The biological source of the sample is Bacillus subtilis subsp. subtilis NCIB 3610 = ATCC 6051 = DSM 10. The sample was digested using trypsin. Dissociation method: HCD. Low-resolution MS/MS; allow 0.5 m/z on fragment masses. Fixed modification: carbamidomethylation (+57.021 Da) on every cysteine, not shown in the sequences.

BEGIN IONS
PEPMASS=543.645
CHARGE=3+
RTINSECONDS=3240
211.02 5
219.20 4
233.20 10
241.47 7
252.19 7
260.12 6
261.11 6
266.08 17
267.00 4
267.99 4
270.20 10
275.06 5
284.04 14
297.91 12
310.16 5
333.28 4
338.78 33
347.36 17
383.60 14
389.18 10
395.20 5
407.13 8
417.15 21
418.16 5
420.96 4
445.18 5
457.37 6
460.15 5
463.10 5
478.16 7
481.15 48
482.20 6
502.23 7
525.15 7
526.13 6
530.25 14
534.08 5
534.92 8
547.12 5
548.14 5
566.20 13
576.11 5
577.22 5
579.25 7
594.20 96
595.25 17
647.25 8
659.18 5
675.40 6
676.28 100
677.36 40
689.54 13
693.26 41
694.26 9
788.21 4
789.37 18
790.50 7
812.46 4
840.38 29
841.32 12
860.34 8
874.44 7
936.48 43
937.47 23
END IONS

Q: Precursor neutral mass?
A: 1627.913 Da [(m/z − 1.00728) × 3].

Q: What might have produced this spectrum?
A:
1) HQTNIVFLPTAFIK (confidence 0.99)

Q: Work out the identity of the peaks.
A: y2 260.12 | y3 407.13 | y4 478.16 | y5 579.25 | y6 676.28 | y6++ 338.78 | y7 789.37 | y7++ 395.20 | y8 936.48 | b2 266.08 | b4 481.15 | b5 594.20 | b5++ 297.91 | b6 693.26 | b6++ 347.36 | b7 840.38 | y3-H2O 389.18 | b4-H2O 463.10 | b5-NH3 577.22 | b4 isotope 482.20 | b5 isotope 595.25 | y6 isotope 677.36 | b6 isotope 694.26 | y7 isotope 790.50 | b7 isotope 841.32 | y8 isotope 937.47

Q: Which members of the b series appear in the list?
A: b2, b4, b5, b6 and b7.

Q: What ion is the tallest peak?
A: The ion y6 accounts for m/z 676.28: the last 6 residues (PTAFIK), charge 1+.